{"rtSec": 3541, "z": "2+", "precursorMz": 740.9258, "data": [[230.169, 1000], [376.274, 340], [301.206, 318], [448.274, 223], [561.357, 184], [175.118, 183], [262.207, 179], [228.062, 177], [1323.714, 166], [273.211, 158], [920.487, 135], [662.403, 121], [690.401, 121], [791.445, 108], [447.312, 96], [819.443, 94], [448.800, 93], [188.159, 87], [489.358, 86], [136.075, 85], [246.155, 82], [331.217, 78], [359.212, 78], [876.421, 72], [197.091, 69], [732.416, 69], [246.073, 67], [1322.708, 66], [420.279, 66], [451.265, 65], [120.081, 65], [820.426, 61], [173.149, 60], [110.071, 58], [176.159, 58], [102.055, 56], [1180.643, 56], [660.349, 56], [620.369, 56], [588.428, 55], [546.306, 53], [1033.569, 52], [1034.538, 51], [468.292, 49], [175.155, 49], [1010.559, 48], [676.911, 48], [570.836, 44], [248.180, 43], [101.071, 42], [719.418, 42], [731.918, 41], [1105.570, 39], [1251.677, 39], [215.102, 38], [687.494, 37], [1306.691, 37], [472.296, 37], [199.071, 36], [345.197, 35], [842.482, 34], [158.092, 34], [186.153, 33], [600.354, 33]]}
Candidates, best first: {"[TMT6plex]-AFLEETNAK[TMT6plex]": "strong, 90%"}
Modified residues: a TMT 6/10/11-plex tag on the N-terminus and a TMT 6/10/11-plex tag on K9
Theoretical neutral mass: 1479.8339 Da
Intensity explained: 54%
Bonds covered: 8 of 8
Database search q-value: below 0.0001
Protein: Dedicator of cytokinesis protein 10 (Dock10, Q8BZN6)
Location: 2079-2087
Taxon: Mus musculus
Order not shown by the fragments: none
Peak identities: 230.17 -> intact tag, 376.27 -> y1, 301.21 -> b1, 448.27 -> b2, 561.36 -> b3, 273.21 -> a1, 920.49 -> b6, 662.40 -> y4, 690.40 -> b4, 791.45 -> y5, 447.31 -> y2, 819.44 -> b5, 732.42 -> p-NH3²⁺, 420.28 -> a2, 120.08 -> F immonium, 102.06 -> E immonium, 1180.64 -> y8, 1033.57 -> y7, 1034.54 -> b7, 731.92 -> p-H2O²⁺, 1105.57 -> b8

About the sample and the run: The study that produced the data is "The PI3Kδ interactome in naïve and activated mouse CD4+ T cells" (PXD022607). The biological source of the sample is Mus musculus. Conditions of this sample: material: CD4+ T cell blasts; extract: streptavidin affinity purification; mixed: p110δ-AviTag vs control pull-down, unstimulated vs TCR-stimulated. The proteins had been digested by trypsin. Measured on Q Exactive Plus (HCD).